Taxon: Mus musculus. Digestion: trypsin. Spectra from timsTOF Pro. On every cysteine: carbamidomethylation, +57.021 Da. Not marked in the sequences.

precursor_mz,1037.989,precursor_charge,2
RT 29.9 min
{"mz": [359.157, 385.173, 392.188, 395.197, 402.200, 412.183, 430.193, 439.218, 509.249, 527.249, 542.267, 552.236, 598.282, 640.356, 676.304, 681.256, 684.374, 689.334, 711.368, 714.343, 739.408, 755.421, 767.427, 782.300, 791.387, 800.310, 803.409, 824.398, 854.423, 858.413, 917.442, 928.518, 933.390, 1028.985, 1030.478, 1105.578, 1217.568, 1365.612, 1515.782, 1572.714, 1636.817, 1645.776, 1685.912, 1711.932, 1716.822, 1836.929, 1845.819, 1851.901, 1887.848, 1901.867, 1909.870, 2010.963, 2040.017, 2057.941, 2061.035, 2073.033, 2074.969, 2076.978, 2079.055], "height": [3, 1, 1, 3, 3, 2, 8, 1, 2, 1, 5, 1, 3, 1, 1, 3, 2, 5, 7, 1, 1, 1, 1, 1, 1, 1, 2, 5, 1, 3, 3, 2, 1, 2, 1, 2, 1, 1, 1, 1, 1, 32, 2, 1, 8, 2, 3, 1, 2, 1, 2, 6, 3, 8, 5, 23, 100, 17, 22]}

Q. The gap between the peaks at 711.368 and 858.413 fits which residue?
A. They sit 147.045 apart, and that matches methionine (M) with oxidation (residue mass 147.035).

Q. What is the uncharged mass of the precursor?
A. 2073.963 Da, found by subtracting 1.00728 from the m/z and multiplying the difference by 2.

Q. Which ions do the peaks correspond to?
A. 395.197 -> y3 +TM(ox)K; 542.267 -> y4 +F; 689.334 -> y5 +F; 917.442 -> y7 +DL; 1217.568 -> y9 +NW; 1645.776 -> y13; 1716.822 -> y14 +A; 359.157 -> b4; 430.193 -> b5 +A; 527.249 -> b6 +P; 598.282 -> b7 +A; 711.368 -> b8 +I; 858.413 -> b9 +M(ox); 412.183 -> b5-H2O; 402.200 -> a5; 1028.985 -> prec-H2O 2+; 2074.969 -> prec

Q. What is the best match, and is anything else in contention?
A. TAADAPAIM(ox)NWDLFFTM(ox)K
ID confidence: firm

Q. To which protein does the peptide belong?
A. Prolyl endopeptidase-like (Prepl, Q8C167), residues 325 to 342.

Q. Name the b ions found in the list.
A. b4, b5, b6, b7, b8 and b9.

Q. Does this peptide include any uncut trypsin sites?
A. No missed cleavages.

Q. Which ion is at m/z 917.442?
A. m/z: 917.442 | Ion: y7 | Description: the last 7 residues (DLFFTMK), charge 1+